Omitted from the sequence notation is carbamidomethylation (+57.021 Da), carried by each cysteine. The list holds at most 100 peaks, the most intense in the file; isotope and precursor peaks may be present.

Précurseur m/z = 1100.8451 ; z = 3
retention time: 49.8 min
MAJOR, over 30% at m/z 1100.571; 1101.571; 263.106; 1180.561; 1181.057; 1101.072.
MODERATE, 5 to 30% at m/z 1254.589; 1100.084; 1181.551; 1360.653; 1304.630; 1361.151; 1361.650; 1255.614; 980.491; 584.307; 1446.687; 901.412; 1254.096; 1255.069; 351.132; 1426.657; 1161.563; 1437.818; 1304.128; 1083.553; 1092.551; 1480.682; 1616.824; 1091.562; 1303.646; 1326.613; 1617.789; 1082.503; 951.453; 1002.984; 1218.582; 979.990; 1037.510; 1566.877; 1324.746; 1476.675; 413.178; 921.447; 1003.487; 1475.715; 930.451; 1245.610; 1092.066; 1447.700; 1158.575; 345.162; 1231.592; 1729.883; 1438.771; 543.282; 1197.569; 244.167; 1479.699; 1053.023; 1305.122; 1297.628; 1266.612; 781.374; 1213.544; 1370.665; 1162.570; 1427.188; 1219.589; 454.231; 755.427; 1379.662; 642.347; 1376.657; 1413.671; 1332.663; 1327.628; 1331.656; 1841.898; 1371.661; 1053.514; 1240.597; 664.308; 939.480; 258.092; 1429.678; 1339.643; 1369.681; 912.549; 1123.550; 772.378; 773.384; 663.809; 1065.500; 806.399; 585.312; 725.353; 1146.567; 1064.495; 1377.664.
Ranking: {"AKEVDVLFEDVGEHAGYVNTADFVNMVMSN": "good"}
Chemical formula: C144H218N36O49S2; Calculated mass: 3299.5115 Da; Intensity explained: 26%; Protein: EF-hand domain-containing protein (pdam_00015539, A0A3M6UFQ5); Order not shown by the fragments: A1-D5, F8-D10, V11-Y17, N19-D22, M26-V27, M28-N30
Matched peaks:
| m/z | ion |
|---|---|
| 345.16 | VNM internal |
| 351.13 | y3 |
| 543.28 | b5 |
| 642.35 | b6 |
| 755.43 | b7 |
| 921.45 | b17-H2O 2+ |
| 930.45 | b17 2+ |
| 979.99 | b18 2+ |
| 980.49 | b18 2+ isotope |
| 1146.57 | b10 |
| 1180.56 | b22 2+ |
| 1181.06 | b22 2+ isotope |
| 1181.55 | b22 2+ 2nd isotope |
| 1254.10 | b23 2+ |
| 1254.59 | b23 2+ isotope |
| 1303.65 | b24 2+ |
| 1360.65 | b25 2+ |
| 1361.15 | b25 2+ isotope |
| 1361.65 | b25 2+ 2nd isotope |
| 1379.66 | y25 2+ |
| 1413.67 | b13-H2O |
| 1475.72 | b27 2+ |
| 1841.90 | b17-H2O |

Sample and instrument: The specimen is from Pocillopora acuta. The sample: material: whole larvae (pool of 10); time: stage 4 settler. Digested with trypsin. The spectra come from Q Exactive HF, and fragmentation was by HCD.